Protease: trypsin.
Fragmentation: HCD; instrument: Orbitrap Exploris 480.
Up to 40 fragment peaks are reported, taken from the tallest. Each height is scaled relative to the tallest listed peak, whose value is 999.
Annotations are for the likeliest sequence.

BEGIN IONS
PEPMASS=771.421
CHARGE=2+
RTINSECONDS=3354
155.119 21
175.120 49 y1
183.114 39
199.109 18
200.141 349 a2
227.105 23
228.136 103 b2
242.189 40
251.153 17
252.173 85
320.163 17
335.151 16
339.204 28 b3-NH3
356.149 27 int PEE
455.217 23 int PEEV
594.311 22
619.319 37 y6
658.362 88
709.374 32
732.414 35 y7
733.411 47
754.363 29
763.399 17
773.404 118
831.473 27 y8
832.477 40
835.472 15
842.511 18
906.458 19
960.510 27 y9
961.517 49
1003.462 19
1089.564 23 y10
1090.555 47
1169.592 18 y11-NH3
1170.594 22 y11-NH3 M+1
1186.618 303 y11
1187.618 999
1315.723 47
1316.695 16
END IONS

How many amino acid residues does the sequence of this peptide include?
It has 14 residues.

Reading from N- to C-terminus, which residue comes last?
Arginine (R)

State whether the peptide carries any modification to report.
No, there is none to report.

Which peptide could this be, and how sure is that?
NLKPEEVIAQSGTR
Posterior probability: 0.99

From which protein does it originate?
Dolichyl-diphosphooligosaccharide--protein glycosyltransferase subunit 2 (A0A8R2AKK8), residues 295 to 308.